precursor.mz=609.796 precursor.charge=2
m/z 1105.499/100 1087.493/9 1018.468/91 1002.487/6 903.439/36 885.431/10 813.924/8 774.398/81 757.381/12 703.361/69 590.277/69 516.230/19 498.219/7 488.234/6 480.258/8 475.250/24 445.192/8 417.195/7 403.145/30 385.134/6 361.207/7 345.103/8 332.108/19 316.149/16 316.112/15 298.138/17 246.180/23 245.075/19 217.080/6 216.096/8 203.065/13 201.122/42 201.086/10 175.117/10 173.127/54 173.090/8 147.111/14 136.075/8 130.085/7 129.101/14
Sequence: ISDEAIDNDVK
Assignment confidence: 0.99
Modifications: none | Elemental formula: C50H83N13O22 | Monoisotopic mass: 1217.5776 Da | Bond coverage: 10 of 10 | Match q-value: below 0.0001 | Measured neutral mass: 1217.577 Da
Annotated peaks: 147.11 -> y1+, 246.18 -> y2+, 361.21 -> y3+, 475.25 -> y4+, 590.28 -> y5+, 703.36 -> y6+, 774.40 -> y7+, 903.44 -> y8+, 1018.47 -> y9+, 1105.50 -> y10+, 201.12 -> b2+, 316.15 -> b3+, 445.19 -> b4+, 516.23 -> b5+, 129.10 -> y1-H2O+, 130.09 -> y1-NH3+, 885.43 -> y8-H2O+, 1087.49 -> y10-H2O+, 298.14 -> b3-H2O+, 498.22 -> b5-H2O+, 173.13 -> a2+, 417.20 -> a4+, 488.23 -> a5+, 173.09 -> int. EA-CO, 201.09 -> int. EA, 203.07 -> int. SD, 217.08 -> int. DE-CO, 245.08 -> int. DE, 316.11 -> int. DEA, 332.11 -> int. SDE, 345.10 -> int. DND, 403.15 -> int. SDEA

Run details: Experimental condition: material: cell lysate; treatment: vehicle (DMSO); time: 4 h. The protease used was trypsin. The instrument in this experiment was Orbitrap Fusion.